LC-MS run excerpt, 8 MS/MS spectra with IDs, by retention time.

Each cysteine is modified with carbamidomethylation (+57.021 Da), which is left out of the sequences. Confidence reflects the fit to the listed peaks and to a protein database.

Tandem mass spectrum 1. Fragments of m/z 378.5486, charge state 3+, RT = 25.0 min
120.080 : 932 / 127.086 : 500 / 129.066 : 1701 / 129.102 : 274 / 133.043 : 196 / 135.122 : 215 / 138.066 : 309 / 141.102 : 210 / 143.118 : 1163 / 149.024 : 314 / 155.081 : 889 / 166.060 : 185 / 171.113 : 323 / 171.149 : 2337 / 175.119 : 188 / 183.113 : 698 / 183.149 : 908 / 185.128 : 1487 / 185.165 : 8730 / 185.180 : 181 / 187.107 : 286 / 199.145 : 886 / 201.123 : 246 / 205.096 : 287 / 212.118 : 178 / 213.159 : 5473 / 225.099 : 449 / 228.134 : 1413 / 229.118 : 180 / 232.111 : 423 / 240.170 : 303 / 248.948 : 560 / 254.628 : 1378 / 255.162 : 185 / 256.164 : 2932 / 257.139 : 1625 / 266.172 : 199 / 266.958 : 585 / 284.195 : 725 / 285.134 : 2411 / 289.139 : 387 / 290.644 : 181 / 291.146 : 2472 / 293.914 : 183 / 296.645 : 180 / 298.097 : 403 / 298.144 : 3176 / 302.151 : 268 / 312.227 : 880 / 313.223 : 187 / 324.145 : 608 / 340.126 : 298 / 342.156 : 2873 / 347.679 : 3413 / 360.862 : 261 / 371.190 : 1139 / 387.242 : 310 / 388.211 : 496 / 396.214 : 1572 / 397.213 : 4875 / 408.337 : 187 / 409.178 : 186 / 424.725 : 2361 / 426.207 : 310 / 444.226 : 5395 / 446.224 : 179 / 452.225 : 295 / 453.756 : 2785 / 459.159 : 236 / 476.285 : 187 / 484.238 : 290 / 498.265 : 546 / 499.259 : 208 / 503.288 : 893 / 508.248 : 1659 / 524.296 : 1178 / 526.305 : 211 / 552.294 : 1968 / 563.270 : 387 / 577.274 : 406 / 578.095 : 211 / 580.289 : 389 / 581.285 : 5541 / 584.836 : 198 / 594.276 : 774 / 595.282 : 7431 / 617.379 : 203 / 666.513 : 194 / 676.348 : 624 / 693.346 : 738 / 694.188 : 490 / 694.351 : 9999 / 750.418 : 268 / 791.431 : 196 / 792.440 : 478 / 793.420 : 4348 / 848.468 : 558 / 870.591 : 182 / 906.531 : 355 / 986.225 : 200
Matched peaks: 185.128 y1 +R(+10.01), 256.164 y2 +A, 371.190 y3 +D, 508.248 y4 +H, 254.628 y4(2+), 595.282 y5 +S, 298.144 y5(2+), 694.351 y6 +V, 347.679 y6(2+), 793.420 y7 +V, 397.213 y7(2+), 453.756 y8(2+) +I, 503.288 y9(2+) +V, 129.066 b2 +GA, 228.134 b3 +V, 577.274 y5-H2O, 289.139 y5-H2O(2+), 388.211 y7-H2O(2+), 143.118 int. AV-CO, 171.113 int. AV, 171.149 int. VV-CO, 185.165 int. VI-CO, 187.107 int. VS, 199.145 int. VV, 213.159 int. VI, 225.099 int. SH, 284.195 int. AVI, 312.227 int. VIV, 340.126 int. SHD
Interpretation: GAVIVVSHDAR(+10.01) (secure, 99%)
Matched intensity: 60%

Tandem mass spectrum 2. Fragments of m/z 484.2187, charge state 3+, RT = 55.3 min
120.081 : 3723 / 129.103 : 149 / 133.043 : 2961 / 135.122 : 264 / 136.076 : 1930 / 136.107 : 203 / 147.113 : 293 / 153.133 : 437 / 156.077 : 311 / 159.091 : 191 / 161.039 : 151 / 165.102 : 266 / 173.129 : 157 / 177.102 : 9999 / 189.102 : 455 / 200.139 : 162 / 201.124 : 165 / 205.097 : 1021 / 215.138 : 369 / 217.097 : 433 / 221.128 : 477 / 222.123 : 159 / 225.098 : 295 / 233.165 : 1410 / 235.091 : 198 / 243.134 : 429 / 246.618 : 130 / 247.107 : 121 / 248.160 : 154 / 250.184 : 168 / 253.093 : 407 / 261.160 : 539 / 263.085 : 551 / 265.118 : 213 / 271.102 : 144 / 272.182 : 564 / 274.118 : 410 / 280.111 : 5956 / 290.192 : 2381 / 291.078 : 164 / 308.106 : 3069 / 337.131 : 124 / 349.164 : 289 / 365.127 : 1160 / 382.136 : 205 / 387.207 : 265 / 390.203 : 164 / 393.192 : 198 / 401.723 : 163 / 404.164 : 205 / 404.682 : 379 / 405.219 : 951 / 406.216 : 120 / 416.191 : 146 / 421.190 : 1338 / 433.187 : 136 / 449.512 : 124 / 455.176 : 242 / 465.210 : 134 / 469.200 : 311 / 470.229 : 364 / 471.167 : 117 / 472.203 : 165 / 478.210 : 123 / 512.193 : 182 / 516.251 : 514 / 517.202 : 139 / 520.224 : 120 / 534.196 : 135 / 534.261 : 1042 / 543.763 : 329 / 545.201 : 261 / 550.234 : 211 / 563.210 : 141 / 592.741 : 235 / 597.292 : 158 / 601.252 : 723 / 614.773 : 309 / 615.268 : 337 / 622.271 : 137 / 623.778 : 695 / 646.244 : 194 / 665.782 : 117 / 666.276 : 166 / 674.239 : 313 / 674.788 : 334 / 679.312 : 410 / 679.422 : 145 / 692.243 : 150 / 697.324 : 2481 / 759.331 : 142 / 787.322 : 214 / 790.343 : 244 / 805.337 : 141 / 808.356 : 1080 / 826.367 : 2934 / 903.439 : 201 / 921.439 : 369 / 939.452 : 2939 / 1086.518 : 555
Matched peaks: 153.133 y1 +K(+6.02), 290.192 y2 +H, 405.219 y3 +D, 534.261 y4 +E, 697.324 y5 +Y, 349.164 y5(2+), 826.367 y6 +E, 939.452 y7 +L, 470.229 y7(2+), 1086.518 y8 +F, 543.763 y8(2+), 623.778 y9(2+) +C, 416.191 y9(3+), 465.210 y10(3+) +F, 205.097 b2 +GF, 365.127 b3 +C, 512.193 b4 +F, 135.122 y1-H2O, 136.107 y1-NH3, 272.182 y2-H2O, 387.207 y3-H2O, 516.251 y4-H2O, 679.312 y5-H2O, 808.356 y6-H2O, 404.682 y6-H2O(2+), 921.439 y7-H2O, 614.773 y9-H2O(2+), 615.268 y9-NH3(2+), 177.102 a2, 337.131 a3, 478.210 parent-H2O(3+), 215.138 int. LE-CO, 225.098 int. DH-CO, 233.165 int. FL-CO, 243.134 int. LE, 253.093 int. DH, 261.160 int. FL, 280.111 int. FC-CO, 308.106 int. FC, 382.136 int. EDH, 390.203 int. FLE, 421.190 int. CFL, 455.176 int. FCF, 545.201 int. YEDH, 550.234 int. CFLE, 120.081 imm F, 133.043 imm C(cam), 136.076 imm Y, 406.216 y3 13C
Interpretation: GFCFLEYEDHK(+6.02) (secure, 99%)
Matched intensity: 83%

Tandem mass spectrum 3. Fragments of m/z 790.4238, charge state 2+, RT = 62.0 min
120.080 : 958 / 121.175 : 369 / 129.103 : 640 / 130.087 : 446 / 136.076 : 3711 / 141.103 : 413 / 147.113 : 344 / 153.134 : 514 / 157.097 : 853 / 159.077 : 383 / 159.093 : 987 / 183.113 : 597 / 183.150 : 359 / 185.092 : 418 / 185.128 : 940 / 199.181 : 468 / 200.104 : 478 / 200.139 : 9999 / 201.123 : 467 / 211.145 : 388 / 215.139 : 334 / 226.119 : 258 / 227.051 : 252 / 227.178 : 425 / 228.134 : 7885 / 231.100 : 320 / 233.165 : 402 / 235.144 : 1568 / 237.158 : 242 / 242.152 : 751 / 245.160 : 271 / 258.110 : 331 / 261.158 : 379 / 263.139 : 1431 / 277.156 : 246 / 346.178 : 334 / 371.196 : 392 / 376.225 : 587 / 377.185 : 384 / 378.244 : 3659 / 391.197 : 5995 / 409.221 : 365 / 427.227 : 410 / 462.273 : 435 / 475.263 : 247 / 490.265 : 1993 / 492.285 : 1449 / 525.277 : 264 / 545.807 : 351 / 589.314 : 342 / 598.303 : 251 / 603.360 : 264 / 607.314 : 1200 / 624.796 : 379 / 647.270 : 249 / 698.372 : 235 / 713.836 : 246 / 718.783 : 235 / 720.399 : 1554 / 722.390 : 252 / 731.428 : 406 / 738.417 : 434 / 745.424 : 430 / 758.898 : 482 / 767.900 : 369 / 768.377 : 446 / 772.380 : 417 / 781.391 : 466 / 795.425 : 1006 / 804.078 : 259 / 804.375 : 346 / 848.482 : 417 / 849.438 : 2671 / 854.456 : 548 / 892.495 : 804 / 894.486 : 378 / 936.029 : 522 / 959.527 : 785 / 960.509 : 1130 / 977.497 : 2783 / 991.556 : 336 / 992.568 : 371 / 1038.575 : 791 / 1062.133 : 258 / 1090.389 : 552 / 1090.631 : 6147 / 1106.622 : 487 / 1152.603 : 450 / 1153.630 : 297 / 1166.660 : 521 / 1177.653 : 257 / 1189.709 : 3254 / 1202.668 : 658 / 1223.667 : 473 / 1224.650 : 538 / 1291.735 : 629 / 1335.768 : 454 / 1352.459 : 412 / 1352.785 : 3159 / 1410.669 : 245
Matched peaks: 153.134 y1 +K(+6.02), 378.244 y4 +PGA, 492.285 y5 +N, 607.314 y6 +D, 720.399 y7 +L, 849.438 y8 +E, 977.497 y9 +Q, 228.134 b2 +NI, 391.197 b3 +Y, 490.265 b4 +V, 475.263 y5-NH3, 200.139 a2, 462.273 a4, 226.119 int. PGA, 235.144 int. YV-CO, 242.152 int. LQ, 258.110 int. QE, 263.139 int. YV, 277.156 int. IY, 371.196 int. LQE, 376.225 int. IYV, 136.076 imm Y
Interpretation: NIYVLQELDNPGAK(+6.02) (secure, 99%)
Matched intensity: 52%

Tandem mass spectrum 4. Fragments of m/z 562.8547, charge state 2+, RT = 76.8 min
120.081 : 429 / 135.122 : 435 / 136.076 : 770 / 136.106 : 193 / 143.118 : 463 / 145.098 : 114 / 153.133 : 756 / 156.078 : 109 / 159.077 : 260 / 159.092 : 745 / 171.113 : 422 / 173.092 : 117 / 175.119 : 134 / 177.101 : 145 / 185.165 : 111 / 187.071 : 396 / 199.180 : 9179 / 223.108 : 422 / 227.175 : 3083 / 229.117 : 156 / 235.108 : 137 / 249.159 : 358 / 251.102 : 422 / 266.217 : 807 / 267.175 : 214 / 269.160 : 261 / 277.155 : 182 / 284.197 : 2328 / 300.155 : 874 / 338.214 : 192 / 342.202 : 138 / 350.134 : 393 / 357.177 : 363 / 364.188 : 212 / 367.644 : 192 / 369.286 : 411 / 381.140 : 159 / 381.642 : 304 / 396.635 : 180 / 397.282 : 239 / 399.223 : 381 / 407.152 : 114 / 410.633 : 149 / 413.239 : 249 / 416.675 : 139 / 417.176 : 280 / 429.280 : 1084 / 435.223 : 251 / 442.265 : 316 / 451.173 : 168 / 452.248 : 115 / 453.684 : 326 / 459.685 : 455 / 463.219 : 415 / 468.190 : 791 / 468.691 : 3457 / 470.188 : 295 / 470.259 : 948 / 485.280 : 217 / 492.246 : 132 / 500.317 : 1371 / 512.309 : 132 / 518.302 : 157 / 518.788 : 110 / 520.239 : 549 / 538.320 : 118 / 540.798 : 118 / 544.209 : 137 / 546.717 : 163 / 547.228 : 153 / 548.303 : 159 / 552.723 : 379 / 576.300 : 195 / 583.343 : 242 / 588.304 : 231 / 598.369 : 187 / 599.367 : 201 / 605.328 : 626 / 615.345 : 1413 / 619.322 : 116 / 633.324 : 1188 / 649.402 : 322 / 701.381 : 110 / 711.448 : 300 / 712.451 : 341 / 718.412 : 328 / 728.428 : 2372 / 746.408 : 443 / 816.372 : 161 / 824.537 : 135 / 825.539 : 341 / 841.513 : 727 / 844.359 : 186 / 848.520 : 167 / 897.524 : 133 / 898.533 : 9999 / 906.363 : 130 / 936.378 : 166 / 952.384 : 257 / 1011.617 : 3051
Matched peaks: 153.133 y1 +K(+6.02), 266.217 y2 +L, 429.280 y3 +Y, 500.317 y4 +A, 615.345 y5 +D, 728.428 y6 +L, 841.513 y7 +L, 898.533 y8 +G, 1011.617 y9 +L, 227.175 b2 +IL, 284.197 b3 +G, 397.282 b4 +L, 135.122 y1-H2O, 136.106 y1-NH3, 199.180 a2, 369.286 a4, 143.118 int. LG-CO, 159.077 int. DA-CO, 171.113 int. LG, 187.071 int. DA, 229.117 int. LD, 235.108 int. AY, 249.159 int. YL-CO, 277.155 int. YL, 300.155 int. LDA, 342.202 int. LLD, 350.134 int. DAY, 399.223 int. GLLD, 413.239 int. LLDA, 463.219 int. LDAY, 136.076 imm Y
Interpretation: ILGLLDAYLK(+6.02) (secure, 99%)
Matched intensity: 67%

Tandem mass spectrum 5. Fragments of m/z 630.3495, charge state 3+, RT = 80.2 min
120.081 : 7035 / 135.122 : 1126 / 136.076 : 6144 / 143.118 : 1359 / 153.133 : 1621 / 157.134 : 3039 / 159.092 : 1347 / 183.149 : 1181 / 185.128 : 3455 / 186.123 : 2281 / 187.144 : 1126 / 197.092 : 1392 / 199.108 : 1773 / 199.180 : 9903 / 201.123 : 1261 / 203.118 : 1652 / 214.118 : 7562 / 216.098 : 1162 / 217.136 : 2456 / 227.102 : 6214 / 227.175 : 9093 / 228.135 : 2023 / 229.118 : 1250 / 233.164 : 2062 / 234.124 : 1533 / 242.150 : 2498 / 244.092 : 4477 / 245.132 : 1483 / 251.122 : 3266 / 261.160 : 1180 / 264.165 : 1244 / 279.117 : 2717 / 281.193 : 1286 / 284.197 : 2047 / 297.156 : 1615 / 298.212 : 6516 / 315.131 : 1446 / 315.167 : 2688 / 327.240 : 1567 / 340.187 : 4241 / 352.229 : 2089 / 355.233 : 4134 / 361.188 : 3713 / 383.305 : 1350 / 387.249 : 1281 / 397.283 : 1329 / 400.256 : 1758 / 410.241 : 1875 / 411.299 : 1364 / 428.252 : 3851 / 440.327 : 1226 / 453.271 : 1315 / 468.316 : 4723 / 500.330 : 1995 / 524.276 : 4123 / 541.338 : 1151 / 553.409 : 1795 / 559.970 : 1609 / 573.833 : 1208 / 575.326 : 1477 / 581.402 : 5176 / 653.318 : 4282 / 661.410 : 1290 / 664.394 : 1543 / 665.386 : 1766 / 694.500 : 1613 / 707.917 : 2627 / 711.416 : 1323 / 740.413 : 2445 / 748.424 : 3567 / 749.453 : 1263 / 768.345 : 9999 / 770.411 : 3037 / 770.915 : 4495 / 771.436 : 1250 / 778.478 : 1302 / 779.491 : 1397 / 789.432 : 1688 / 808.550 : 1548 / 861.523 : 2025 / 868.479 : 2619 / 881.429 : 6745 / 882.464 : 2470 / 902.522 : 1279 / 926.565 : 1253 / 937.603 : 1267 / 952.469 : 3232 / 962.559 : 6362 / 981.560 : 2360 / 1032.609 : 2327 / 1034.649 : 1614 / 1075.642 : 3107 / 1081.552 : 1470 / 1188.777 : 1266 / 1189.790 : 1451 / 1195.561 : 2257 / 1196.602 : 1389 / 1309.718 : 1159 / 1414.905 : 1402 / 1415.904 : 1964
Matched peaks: 153.133 y1 +K(+6.02), 281.193 y2 +Q, 352.229 y3 +A, 524.276 y5 +GD, 653.318 y6 +E, 768.345 y7 +D, 881.429 y8 +L, 952.469 y9 +A, 1195.561 y11 +NE, 227.175 b2 +IL, 298.212 b3 +A, 411.299 b4 +I, 468.316 b5 +G, 581.402 b6 +L, 694.500 b7 +I, 135.122 y1-H2O, 264.165 y2-NH3, 199.180 a2, 383.305 a4, 440.327 a5, 553.409 a6, 242.150 int. AIG, 244.092 int. GDA, 284.197 int. IGL, 315.131 int. NEA, 355.233 int. LAIG, 397.283 int. IGLI
Interpretation: ILAIGLINEALDEGDAQK(+6.02) (secure, 99%)
Matched intensity: 37%

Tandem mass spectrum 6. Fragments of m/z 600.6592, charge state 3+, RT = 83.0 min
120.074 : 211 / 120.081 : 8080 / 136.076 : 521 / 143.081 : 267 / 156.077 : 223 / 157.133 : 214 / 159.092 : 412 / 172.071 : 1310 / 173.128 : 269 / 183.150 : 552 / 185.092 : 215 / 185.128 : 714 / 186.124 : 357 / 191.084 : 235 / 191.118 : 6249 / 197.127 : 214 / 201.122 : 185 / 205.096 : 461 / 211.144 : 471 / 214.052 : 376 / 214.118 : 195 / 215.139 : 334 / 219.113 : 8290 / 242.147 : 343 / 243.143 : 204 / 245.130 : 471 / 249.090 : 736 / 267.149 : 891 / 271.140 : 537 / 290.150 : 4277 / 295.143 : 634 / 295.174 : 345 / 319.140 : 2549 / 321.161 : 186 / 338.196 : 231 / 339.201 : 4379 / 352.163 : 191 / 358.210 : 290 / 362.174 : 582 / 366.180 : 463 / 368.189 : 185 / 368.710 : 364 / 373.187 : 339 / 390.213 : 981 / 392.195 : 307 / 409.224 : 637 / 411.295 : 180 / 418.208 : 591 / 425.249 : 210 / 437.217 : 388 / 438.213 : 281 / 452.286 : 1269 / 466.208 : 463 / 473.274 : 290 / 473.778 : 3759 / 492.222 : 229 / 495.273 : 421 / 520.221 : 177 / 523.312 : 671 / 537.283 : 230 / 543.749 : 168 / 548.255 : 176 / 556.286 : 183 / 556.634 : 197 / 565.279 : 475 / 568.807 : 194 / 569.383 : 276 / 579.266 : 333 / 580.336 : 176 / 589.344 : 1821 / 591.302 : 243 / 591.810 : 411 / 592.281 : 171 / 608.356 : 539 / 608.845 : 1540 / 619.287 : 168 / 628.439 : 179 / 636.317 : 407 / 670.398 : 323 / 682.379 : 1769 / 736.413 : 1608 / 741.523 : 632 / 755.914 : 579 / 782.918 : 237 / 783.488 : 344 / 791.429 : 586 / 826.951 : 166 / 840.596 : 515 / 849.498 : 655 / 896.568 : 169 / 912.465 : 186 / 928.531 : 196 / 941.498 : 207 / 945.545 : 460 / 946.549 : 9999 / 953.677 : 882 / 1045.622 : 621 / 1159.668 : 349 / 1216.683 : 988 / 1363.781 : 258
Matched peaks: 185.128 y1 +R(+10.01), 242.147 y2 +G, 339.201 y3 +P, 452.286 y4 +I, 589.344 y5 +H, 295.174 y5(2+), 736.413 y6 +F, 368.710 y6(2+), 849.498 y7 +I, 425.249 y7(2+), 946.549 y8 +P, 473.778 y8(2+), 1045.622 y9 +V, 523.312 y9(2+), 1159.668 y10 +N, 580.336 y10(2+), 1216.683 y11 +G, 608.845 y11(2+), 682.379 y12(2+) +F, 755.914 y13(2+) +F, 791.429 y14(2+) +A, 826.951 y15(2+) +A, 219.113 b2 +FA, 290.150 b3 +A, 437.217 b4 +F, 782.918 y14-NH3(2+), 191.118 a2, 409.224 a4, 143.081 int. AA, 172.071 int. GN, 183.150 int. PI-CO, 186.124 int. NV-CO, 197.127 int. VP, 205.096 int. FG, 211.144 int. PI, 214.118 int. NV, 267.149 int. FF-CO, 271.140 int. GNV, 295.143 int. FF, 319.140 int. FGN, 352.163 int. FFG, 358.210 int. PIF, 366.180 int. AFF, 368.189 int. GNVP, 418.208 int. FGNV, 466.208 int. FFGN, 495.273 int. PIFH, 608.356 int. PIFHI, 120.081 imm F
Interpretation: FAAFFGNVPIFHIPGR(+10.01) (secure, 99%)
Matched intensity: 82%

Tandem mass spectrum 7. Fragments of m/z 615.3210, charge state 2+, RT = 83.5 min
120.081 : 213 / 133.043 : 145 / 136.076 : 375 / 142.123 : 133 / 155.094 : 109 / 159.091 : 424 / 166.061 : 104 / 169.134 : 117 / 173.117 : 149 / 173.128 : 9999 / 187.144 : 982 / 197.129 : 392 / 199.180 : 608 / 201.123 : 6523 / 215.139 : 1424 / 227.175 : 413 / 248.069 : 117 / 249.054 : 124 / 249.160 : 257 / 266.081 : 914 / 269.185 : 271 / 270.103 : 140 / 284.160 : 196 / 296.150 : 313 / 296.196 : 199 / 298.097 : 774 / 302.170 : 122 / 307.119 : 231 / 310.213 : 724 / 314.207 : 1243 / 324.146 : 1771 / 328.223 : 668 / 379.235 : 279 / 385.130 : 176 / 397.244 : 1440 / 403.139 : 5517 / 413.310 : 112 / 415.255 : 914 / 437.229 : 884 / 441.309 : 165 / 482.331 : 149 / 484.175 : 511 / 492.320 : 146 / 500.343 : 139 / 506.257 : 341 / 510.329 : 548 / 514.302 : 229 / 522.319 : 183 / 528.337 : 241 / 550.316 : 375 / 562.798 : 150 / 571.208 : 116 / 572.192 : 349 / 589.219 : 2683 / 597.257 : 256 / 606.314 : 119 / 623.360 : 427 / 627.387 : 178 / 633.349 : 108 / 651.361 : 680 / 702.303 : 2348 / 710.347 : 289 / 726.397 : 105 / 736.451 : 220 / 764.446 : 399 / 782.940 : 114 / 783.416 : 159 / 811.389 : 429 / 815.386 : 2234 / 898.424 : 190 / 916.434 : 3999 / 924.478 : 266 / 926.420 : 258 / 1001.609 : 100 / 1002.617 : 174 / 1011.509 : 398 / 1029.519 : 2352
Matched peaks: 266.081 y2 +CS, 403.139 y3 +H, 589.219 y4 +W, 702.303 y5 +L, 815.386 y6 +L, 916.434 y7 +T, 1029.519 y8 +L, 201.123 b2 +SL, 314.207 b3 +L, 415.255 b4 +T, 528.337 b5 +L, 562.798 b9(2+), 248.069 y2-H2O, 385.130 y3-H2O, 571.208 y4-H2O, 898.424 y7-H2O, 1011.509 y8-H2O, 506.257 y8-H2O(2+), 296.196 b3-H2O, 397.244 b4-H2O, 510.329 b5-H2O, 173.128 a2, 500.343 a5, 606.314 parent-H2O(2+), 187.144 int. LT-CO, 197.129 int. LT-H2O, 199.180 int. LL-CO, 215.139 int. LT, 227.175 int. LL, 270.103 int. HC-CO, 296.150 int. WH-CO, 298.097 int. HC, 310.213 int. LLT-H2O, 324.146 int. WH, 328.223 int. LLT, 437.229 int. LWH, 441.309 int. LLTL, 484.175 int. WHC, 514.302 int. TLLW, 550.316 int. LLWH, 597.257 int. LWHC, 133.043 imm C(cam), 159.091 imm W
Interpretation: SLLTLLWHCS (secure, 99%)
Matched intensity: 88%

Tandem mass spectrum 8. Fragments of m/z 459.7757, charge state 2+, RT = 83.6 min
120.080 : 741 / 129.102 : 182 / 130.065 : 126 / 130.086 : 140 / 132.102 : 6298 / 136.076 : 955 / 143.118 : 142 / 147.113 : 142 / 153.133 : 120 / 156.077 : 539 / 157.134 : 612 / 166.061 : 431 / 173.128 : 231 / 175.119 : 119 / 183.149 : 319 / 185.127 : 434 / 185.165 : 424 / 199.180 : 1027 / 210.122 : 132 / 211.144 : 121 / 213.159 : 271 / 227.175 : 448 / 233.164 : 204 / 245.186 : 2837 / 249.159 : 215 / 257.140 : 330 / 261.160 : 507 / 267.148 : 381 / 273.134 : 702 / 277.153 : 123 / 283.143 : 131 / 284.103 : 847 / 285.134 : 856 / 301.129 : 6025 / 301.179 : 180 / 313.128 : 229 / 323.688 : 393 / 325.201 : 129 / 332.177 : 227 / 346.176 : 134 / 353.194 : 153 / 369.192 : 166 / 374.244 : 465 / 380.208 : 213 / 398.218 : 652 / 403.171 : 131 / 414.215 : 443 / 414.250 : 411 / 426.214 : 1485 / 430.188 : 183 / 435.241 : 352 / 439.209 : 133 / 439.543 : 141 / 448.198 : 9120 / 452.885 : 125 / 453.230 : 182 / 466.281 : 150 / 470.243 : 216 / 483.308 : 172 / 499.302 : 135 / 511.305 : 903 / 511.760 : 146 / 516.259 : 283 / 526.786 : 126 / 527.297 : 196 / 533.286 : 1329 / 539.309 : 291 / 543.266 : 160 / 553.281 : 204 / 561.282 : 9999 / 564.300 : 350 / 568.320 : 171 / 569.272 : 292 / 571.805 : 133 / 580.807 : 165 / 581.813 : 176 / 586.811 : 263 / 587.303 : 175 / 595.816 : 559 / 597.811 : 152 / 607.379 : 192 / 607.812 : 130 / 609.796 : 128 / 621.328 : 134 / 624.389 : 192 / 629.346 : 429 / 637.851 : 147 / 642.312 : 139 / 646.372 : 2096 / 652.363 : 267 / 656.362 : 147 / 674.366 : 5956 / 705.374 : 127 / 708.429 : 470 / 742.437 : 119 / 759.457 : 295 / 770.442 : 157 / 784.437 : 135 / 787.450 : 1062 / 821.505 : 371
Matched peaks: 132.102 y1 +L, 245.186 y2 +L, 301.129 b2 +YH, 448.198 b3 +F, 561.282 b4 +L, 674.366 b5 +I, 787.450 b6 +L, 227.175 y2-H2O, 430.188 b3-H2O, 543.266 b4-H2O, 656.362 b5-H2O, 273.134 a2, 533.286 a4, 646.372 a5, 759.457 a6, 233.164 int. FL-CO, 257.140 int. HF-CO, 261.160 int. FL, 285.134 int. HF, 374.244 int. FLI, 398.218 int. HFL, 511.305 int. HFLI, 120.080 imm F, 136.076 imm Y
Interpretation: YHFLILL (secure, 98%)
Matched intensity: 72%

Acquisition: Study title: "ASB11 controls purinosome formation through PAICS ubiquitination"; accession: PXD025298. The sample originates from Homo sapiens. Experimental condition: material: kidney cells; treatment: proteasome inhibitor MG132; dose: 1 mM; time: 16 hours; medium: SILAC DMEM with 10% dialyzed fetal bovine serum; extract: K-ε-GG ubiquitin remnant peptide enrichment; method: SILAC (heavy Arg10/Lys6 vs light), Orbitrap Elite; silac mix: ASB11 overexpression (heavy) vs empty vector (light). Protease: trypsin. Fragmentation = HCD.